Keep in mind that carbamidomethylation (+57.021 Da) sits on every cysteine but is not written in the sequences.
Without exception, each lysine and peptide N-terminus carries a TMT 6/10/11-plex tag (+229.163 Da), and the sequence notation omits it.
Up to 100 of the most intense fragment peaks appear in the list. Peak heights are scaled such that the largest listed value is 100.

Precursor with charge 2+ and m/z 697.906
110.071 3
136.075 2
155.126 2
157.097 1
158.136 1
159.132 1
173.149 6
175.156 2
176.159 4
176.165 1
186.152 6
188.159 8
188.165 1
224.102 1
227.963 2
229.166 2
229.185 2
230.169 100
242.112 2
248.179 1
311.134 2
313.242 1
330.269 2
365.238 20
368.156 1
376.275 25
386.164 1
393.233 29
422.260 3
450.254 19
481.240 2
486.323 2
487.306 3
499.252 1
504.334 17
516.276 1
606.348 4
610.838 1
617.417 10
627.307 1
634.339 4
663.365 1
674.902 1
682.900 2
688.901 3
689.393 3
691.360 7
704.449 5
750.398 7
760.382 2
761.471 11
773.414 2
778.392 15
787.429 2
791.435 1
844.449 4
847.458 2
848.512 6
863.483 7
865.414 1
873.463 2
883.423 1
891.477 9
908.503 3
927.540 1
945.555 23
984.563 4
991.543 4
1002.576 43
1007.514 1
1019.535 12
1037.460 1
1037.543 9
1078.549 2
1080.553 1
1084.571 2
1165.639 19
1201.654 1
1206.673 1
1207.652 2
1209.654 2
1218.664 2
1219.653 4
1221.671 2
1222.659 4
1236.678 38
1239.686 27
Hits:
1. YGPSGSLQK | very strong, 99%
Mods: only the fixed ones
Formula: C57[13C]8H105N13[15N]2O18
Theoretical neutral mass: 1393.7971 Da
Cleavages seen: 7 of 8
Taxon: Drosophila melanogaster
Observed mass: 1393.797 Da
Residues the ladder does not order: P3-S4
Peaks accounted for:
- cleaved tag, 230.169
- y(8), 1002.576
- b(1), 393.233
- y(1), 376.275
- y(7), 945.555
- a(1), 365.238
- b(2), 450.254
- y(2), 504.334
- b(6), 778.392
- b(8), 1019.535
- y(5), 761.471
- y(3), 617.417
- b(7), 891.477
- a(7), 863.483
- a(6), 750.398
- b(5), 691.360
- y(4), 704.449
- b(4), 634.339
- a(4), 606.348
- y(8)-H2O, 984.563
- a(8), 991.543
- p-H2O++, 688.901
- y(2)-NH3, 487.306
- p-NH3++, 689.393
- a(2), 422.260
- Y immonium, 136.075
- b(6)-H2O, 760.382
- y(2)-H2O, 486.323
- int GPS, 242.112
- b(7)-H2O, 873.463
- y(7)-H2O, 927.540
- a(5), 663.365
- int GPS-H2O, 224.102

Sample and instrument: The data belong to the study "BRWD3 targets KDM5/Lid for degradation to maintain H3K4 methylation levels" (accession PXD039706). The sample derives from Drosophila melanogaster. Conditions of this sample: material: embryos; time: 18-24 h after egg laying; extract: anti-HA immunoprecipitation; mixed conditions: BRWD3-HA IP and Oregon-R control IP, 3 replicates each. Cleaved with trypsin. For these measurements the instrument was Orbitrap Fusion and fragmentation was done by HCD.